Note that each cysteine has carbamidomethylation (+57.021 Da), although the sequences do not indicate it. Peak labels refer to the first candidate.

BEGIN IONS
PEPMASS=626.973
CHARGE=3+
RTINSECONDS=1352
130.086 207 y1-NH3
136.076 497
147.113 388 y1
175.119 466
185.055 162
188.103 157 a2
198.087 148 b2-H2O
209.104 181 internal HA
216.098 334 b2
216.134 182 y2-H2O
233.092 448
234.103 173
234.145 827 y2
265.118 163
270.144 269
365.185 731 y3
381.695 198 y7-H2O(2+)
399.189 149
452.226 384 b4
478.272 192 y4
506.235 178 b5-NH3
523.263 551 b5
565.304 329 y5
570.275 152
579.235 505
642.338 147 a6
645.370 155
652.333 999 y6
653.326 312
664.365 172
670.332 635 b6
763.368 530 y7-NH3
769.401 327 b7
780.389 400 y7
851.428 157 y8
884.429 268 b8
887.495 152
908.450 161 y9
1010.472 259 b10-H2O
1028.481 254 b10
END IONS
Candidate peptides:
* NTVHAFVDSGAQSSIMSK, confident
Mods: none | Formula: C79H127N23O28S | Calculated mass: 1877.8942 Da | Matched intensity: 71% | From protein: DNA damage-inducible protein 1, putative (PF3D7_1409300, Q8IM03) | Measured neutral mass: 1877.897 Da | Stretches of unproven order: N1-T2, V3-H4

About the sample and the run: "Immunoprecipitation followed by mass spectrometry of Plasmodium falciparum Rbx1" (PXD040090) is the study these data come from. Sampled organism(s): Plasmodium falciparum 3D7. Proteolysis was carried out with trypsin. Data were collected with HCD fragmentation on Q Exactive HF.